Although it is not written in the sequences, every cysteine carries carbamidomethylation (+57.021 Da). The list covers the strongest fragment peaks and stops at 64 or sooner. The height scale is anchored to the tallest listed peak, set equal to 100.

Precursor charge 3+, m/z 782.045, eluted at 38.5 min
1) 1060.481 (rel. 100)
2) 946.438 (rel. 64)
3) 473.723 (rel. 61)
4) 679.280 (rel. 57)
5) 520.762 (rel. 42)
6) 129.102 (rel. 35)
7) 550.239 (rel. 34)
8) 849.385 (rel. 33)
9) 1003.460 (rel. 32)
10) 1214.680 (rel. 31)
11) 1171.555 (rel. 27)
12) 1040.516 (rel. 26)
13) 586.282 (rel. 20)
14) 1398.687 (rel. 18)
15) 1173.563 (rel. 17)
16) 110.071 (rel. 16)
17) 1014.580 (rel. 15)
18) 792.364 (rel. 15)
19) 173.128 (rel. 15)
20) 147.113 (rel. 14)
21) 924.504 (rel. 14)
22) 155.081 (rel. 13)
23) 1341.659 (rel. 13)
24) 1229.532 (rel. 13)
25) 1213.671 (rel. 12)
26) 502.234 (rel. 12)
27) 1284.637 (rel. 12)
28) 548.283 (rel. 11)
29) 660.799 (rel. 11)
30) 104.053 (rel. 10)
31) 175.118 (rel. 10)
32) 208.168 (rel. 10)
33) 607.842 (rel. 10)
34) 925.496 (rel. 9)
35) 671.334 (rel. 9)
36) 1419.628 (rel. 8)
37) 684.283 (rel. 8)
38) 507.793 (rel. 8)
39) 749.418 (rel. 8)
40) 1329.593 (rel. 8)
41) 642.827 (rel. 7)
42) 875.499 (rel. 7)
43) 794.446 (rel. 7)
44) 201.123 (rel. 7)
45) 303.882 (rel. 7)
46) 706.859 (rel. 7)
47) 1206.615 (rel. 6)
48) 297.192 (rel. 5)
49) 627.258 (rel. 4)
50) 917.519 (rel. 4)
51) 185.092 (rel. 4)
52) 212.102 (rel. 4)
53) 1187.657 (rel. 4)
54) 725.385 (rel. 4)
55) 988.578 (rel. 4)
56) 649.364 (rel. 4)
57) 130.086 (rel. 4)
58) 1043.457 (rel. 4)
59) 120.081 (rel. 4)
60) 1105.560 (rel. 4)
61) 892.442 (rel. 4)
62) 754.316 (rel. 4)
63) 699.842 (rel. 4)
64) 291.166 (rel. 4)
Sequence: KTAIHTAAMDMLGGPGIESQCR
Certainty: 99%
Calculated mass: 2343.1134 Da
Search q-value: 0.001
Source protein: Hydroxysteroid dehydrogenase-like protein 2 (HSDL2, Q6YN16)
Explained peaks: {"104.05": "Imm-M", "110.07": "Imm-H", "155.08": "internal GP", "175.12": "y(1)", "212.10": "internal GGP", "473.72": "y(8) 2+", "502.23": "y(9) 2+", "520.76": "b(10) 2+", "550.24": "y(4)", "586.28": "b(11) 2+", "642.83": "b(12) 2+", "671.33": "b(13) 2+", "679.28": "y(5)", "699.84": "b(14) 2+", "792.36": "y(6)", "794.45": "b(8)", "849.39": "y(7)", "925.50": "b(9)", "946.44": "y(8)", "1003.46": "y(9)", "1040.52": "b(10)", "1043.46": "y(10)-NH3", "1060.48": "y(10)", "1171.56": "b(11)", "1173.56": "y(11)", "1284.64": "b(12)", "1341.66": "b(13)", "1398.69": "b(14)", "1419.63": "y(13)"}

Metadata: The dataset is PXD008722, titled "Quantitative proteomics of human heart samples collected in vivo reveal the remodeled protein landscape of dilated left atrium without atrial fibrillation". Biological source: Homo sapiens. Experimental condition: material: right atrium biopsy; clinical group: mitral valve regurgitation; fraction: 4. Protease: trypsin. Fragmentation was carried out by HCD, with Q Exactive as the instrument.